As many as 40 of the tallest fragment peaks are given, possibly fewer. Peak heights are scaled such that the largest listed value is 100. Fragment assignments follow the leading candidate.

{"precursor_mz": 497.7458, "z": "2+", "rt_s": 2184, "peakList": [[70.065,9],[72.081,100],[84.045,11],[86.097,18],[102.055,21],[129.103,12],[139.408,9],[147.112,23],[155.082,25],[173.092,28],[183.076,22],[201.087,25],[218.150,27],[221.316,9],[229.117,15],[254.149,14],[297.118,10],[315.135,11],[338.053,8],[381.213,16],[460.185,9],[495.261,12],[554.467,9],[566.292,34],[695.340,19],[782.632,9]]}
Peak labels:
m/z 147.11: y1
m/z 218.15: y2
m/z 381.21: y3
m/z 495.26: y4
m/z 566.29: y5
m/z 695.34: y6
m/z 201.09: b2
m/z 129.10: y1-H2O
m/z 183.08: b2-H2O
m/z 102.06: a1
m/z 173.09: a2
m/z 229.12: int. VE
m/z 72.08: imm(V)
m/z 84.05: imm(E-H2O)
Peptide call: EAVEANYAK
Estimated probability: 0.99
Mods: none; Molecular formula: C43H67N11O16; Mass error: +0.3 ppm; Source protein: dTDP-glucose 4,6-dehydratase (cps2N, Q04MA3); Residues: 334-342; Species: Streptococcus pneumoniae; Measured neutral mass: 993.477 Da

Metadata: The study's record names Streptococcus pneumoniae TIGR4 and Streptococcus pneumoniae D39. Cell lysates of Streptococcus pneumoniae strains TIGR4, a TIGR4 prp deletion mutant and D39 were fractionated by size-exclusion chromatography to identify an unknown protease. Protein bands from SDS-PAGE of the collected fractions were excised and identified by LC-MS/MS. Experimental condition: strain: D39; genotype: wild type; material: cell lysate; extract: size-exclusion fractions 4-5, >10 kDa, SDS-PAGE band. Proteins were cut into peptides with trypsin. Recorded with HCD fragmentation (instrument: Q Exactive HF).